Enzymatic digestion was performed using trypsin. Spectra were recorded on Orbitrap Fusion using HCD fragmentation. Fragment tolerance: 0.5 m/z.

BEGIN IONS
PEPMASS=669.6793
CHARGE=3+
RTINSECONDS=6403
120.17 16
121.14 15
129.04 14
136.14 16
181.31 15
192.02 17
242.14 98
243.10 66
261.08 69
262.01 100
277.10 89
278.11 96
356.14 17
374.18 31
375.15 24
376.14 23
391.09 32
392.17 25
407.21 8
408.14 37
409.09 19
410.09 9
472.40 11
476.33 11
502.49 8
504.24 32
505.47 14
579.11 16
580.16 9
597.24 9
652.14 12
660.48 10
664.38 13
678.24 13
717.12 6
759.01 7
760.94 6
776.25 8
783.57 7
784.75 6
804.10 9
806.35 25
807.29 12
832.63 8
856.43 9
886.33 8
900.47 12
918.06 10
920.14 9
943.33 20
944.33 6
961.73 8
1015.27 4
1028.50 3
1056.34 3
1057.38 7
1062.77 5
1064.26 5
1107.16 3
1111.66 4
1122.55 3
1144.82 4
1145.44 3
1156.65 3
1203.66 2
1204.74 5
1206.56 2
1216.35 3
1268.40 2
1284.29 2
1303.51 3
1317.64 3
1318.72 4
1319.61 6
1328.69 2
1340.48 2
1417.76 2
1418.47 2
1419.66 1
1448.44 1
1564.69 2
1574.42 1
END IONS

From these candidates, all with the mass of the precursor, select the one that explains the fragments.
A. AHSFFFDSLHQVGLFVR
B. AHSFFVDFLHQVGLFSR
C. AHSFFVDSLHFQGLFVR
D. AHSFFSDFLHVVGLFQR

Answer: B (AHSFFVDFLHQVGLFSR). Per candidate, the matched b and y ions number 6 for A, 17 for B, 8 for C and 5 for D.

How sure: 99%
Annotation:
262.01,y2
409.09,y3
579.11,y5
678.24,y6
806.35,y7
943.33,y8
472.40,y8++
1056.34,y9
1203.66,y10
1318.72,y11
1417.76,y12
1564.69,y13
856.43,y14++
900.47,y15++
804.10,b7
476.33,b8++
1064.26,b9
391.09,y3-H2O
776.25,a7
807.29,y7 isotope
944.33,y8 isotope